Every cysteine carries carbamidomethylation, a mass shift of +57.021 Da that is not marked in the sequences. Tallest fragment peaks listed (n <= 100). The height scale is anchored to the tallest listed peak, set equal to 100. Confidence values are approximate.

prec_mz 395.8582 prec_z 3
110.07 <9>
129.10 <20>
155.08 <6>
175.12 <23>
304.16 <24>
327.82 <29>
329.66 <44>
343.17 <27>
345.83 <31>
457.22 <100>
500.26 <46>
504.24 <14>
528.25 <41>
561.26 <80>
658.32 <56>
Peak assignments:
175.12,y1+ +R
304.16,y2+ +E
504.24,y4+ +AE
561.26,y5+ +G
658.32,y6+ +P
329.66,y6++
343.17,b3+ +RAD
457.22,b4+ +N
528.25,b5+ +A
500.26,a5+
155.08,internal-PG
Suggested sequence: RADNAPGAEER
Confidence in the match: 0.99
Precursor error: -0.5 ppm
Matched intensity: 84%
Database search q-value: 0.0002
Source protein: Putative transporter (BN1205_090480, B6KFG9)
Location: 533-543
Observed mass: 1184.553 Da
Residues the ladder does not order: R1-D3, A8-E9

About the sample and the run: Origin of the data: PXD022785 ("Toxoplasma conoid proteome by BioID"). The sample analysed here came from Toxoplasma gondii RH. Experimental condition: strain: RH Δku80 TATi; material: tachyzoites; treatment: biotin; dose: 150 µM; time: 24 h; medium: ED1 medium in human foreskin fibroblasts; extract: streptavidin pulldown. The peptides come from proteins digested with trypsin. MS/MS acquired on Q Exactive.